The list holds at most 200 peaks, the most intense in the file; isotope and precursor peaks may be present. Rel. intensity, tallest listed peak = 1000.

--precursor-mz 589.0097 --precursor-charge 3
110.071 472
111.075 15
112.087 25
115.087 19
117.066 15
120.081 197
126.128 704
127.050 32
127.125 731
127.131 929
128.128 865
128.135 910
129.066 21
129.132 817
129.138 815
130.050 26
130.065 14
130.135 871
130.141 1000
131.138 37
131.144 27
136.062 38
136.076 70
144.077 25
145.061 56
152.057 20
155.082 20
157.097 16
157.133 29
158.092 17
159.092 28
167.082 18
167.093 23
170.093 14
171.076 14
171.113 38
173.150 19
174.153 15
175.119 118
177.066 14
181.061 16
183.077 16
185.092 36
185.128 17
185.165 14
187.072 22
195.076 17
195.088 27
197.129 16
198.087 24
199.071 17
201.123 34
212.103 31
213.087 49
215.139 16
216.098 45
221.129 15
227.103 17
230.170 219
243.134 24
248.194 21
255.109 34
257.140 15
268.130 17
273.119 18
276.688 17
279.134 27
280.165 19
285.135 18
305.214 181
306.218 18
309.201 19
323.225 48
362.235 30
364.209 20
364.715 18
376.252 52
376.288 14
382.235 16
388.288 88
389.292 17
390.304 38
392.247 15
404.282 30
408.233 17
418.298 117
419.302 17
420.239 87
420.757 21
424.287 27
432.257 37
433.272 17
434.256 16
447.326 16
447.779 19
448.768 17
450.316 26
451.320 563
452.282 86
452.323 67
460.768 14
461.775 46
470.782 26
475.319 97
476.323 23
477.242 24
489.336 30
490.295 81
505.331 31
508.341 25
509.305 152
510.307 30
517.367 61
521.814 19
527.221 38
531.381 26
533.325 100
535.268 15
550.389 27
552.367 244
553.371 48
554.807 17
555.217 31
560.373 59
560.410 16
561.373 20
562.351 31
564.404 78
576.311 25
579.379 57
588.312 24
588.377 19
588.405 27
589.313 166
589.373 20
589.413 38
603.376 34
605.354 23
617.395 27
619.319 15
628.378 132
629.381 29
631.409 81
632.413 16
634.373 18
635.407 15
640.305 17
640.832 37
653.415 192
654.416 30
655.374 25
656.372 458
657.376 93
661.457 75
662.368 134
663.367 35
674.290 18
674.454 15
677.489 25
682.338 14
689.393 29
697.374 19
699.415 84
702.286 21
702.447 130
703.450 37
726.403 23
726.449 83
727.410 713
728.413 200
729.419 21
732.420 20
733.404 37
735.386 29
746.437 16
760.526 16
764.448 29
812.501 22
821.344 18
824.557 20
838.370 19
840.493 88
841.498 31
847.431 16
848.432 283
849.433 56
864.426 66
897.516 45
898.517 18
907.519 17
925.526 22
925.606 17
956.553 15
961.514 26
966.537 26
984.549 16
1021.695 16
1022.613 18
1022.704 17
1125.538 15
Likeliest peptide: [TMTpro]-FGFAIGSQTTK[TMTpro]
P(correct): 0.99
Also possible: none close
Modified residues: a TMTpro tag on the N-terminus and a TMTpro tag on K11
Elemental formula: C69[13C]14H131N15[15N]4O22
Calculated mass: 1764.0067 Da
Error: +0.3 ppm
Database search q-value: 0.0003
Protein: PEST proteolytic signal-containing nuclear protein (PCNP, Q8WW12)
Location: 71-81
Observed mass: 1764.007 Da
Residues whose order the peaks leave open: none
Fragment annotation:
mz,ion
130.14,reporter
127.13,reporter
128.14,reporter
130.14,reporter
128.13,reporter
129.13,reporter
129.14,reporter
127.13,reporter
727.41,b4
126.13,reporter
451.32,y1
656.37,b3
552.37,y2
728.41,b4 13C
120.08,imm. F
653.42,y3
305.21,whole tag
509.31,b2
628.38,a3
657.38,b3 13C
840.49,b5
452.28,b1
699.42,a4
452.32,y1 13C
553.37,y2 13C
897.52,b6
131.14,reporter
255.11,int. GSQ-H2O
841.50,b5 13C
510.31,b2 13C
654.42,y3 13C
764.45,y4-NH3
629.38,a3 13C
131.14,reporter
424.29,a1
966.54,b7-H2O
925.53,y6
812.50,a5
729.42,b4 13C2
273.12,int. GSQ
306.22,whole tag 13C
898.52,b6 13C
276.69,y2^2
907.52,y6-H2O
382.24,y4-H2O^2
984.55,b7
956.55,a7
635.41,y3-H2O

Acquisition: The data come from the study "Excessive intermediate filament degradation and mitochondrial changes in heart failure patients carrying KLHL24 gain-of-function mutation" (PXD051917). Organism: Homo sapiens. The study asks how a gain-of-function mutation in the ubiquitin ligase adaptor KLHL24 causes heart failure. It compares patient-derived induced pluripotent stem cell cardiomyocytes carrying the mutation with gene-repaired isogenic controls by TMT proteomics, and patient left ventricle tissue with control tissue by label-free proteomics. Peptides were produced with trypsin as the protease. Spectra were recorded on Orbitrap Exploris 480 using HCD fragmentation.